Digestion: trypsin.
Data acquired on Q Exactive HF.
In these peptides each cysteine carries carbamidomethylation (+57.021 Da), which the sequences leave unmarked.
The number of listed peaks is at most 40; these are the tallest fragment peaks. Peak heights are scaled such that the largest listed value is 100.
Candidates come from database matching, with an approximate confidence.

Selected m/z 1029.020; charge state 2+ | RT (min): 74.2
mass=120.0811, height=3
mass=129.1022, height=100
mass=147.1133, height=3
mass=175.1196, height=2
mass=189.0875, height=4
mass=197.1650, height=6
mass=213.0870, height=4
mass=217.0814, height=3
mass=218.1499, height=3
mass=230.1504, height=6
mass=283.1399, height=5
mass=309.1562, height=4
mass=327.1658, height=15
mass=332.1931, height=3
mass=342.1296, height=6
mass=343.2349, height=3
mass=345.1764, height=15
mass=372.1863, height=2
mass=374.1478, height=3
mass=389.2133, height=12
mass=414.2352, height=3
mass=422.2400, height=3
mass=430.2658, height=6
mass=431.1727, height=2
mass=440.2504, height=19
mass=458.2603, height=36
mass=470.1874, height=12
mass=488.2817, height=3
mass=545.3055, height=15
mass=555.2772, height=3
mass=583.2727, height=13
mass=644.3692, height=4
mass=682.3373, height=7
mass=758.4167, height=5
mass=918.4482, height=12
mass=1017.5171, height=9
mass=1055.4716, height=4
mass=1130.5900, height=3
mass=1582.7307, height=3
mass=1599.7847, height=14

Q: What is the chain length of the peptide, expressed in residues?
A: It contains 19 residues.

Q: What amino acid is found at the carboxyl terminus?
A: K = lysine.

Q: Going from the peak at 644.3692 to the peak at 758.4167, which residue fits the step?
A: The peaks are 114.0475 apart, matching asparagine (N) with residue mass 114.0429.

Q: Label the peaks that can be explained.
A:
  129.1022 y(1)-H2O
  147.1133 y(1)
  189.0875 a(2)
  213.0870 int PD
  217.0814 b(2)
  218.1499 y(2)
  230.1504 int TK
  327.1658 b(3)-H2O
  332.1931 y(3)
  342.1296 int PDE
  343.2349 int TKI
  345.1764 b(3)
  372.1863 y(4)-NH3
  374.1478 int VCN
  389.2133 y(4)
  430.2658 a(4)
  431.1727 int CNVG
  440.2504 b(4)-H2O
  458.2603 b(4)
  470.1874 int PDEQ
  488.2817 y(5)
  545.3055 y(6)
  583.2727 int PDEQI
  644.3692 y(7)
  682.3373 int PDEQIV
  758.4167 y(8)
  918.4482 y(9)
  1017.5171 y(10)
  1130.5900 y(11)
  1582.7307 y(15)-NH3
  1599.7847 y(15)

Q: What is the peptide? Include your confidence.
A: DTKIPDEQIVCNVGVGNAK (prob. 0.99)

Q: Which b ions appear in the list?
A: b2, b3 and b4.